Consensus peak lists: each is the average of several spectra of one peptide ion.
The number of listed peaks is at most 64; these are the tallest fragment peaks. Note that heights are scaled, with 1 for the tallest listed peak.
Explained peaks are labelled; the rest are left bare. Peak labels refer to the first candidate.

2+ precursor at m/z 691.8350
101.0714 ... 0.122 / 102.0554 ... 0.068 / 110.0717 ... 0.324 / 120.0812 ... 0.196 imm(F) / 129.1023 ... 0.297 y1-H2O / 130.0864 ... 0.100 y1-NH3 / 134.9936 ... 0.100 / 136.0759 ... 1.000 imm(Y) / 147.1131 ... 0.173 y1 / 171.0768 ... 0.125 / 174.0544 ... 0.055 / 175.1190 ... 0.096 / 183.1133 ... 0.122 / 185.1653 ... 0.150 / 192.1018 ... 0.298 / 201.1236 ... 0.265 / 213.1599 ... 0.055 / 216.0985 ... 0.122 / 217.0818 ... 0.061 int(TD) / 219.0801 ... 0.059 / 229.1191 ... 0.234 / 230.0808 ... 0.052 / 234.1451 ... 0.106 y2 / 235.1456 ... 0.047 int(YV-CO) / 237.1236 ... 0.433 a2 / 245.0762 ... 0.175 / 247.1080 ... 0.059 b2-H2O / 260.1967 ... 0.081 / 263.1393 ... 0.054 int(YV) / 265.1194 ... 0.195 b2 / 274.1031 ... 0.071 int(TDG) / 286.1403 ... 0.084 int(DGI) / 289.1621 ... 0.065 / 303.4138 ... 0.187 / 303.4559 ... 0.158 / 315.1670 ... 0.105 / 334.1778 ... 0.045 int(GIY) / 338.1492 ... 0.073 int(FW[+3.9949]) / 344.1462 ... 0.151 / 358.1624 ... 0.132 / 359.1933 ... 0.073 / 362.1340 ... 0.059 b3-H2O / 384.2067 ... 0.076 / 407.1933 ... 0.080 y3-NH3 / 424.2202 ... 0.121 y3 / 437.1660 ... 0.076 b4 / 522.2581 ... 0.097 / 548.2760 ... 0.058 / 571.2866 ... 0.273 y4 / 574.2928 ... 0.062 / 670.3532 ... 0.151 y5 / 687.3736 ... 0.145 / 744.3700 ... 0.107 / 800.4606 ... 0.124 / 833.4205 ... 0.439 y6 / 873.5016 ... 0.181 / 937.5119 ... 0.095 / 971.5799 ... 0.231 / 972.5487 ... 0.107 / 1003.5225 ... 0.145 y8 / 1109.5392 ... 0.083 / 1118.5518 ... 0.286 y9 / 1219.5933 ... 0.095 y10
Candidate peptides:
1. YTDGIYVFW[+3.9949]SK (prob. 99%)
Mods: oxidation to kynurenine on W9; Monoisotopic mass: 1381.6554 Da; Cleavages seen: 10 of 10; From protein: Membrane-bound lysozyme inhibitor of C-type lysozyme (mliC, P28224); Location: 75-85; Order not shown by the fragments: none

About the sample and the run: The sample was taken from Escherichia coli. Fragmentation method: HCD.